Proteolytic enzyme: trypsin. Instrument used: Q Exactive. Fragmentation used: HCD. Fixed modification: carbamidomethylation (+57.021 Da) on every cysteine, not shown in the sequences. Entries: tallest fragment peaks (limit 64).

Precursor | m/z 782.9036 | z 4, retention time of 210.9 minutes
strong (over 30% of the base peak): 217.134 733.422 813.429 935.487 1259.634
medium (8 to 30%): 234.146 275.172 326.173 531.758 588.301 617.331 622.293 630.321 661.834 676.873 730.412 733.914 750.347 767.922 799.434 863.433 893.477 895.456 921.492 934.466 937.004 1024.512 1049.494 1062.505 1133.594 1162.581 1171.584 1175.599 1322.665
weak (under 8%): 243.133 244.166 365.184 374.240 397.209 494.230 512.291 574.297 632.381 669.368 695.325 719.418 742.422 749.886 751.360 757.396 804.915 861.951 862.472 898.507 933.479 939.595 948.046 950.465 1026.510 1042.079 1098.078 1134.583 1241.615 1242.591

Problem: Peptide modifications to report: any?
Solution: Negative.

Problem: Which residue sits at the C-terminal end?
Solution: Lysine, i.e. K.

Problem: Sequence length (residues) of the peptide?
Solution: The peptide is 26 residues long.

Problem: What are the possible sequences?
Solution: KHDFAIIRLEELCPFPLDALQQEMSK
Match probability: 0.99

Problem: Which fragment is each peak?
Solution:
234.15 y2
365.18 y3
494.23 y4
622.29 y5
750.35 y6
863.43 y7
934.47 y8
1049.49 y9
1162.58 y10
1259.63 y11
630.32 y11^2
676.87 b11^2
733.42 b12^2
813.43 b13^2
861.95 b14^2
935.49 b15^2
1098.08 b18^2
1133.59 b19^2
1241.62 y11-H2O
804.92 b13-NH3^2
243.13 internal-LE
326.17 internal-PLD
397.21 internal-PLDA

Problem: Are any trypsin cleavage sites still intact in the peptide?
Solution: 2 altogether: after K1 and R8.

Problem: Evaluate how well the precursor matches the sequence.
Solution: Theoretical m/z 782.9031; mass error +0.6 ppm.

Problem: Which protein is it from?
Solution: 2-oxoadipate dehydrogenase complex component E1 (Dhtkd1, A2ATU0), residues 828 to 853.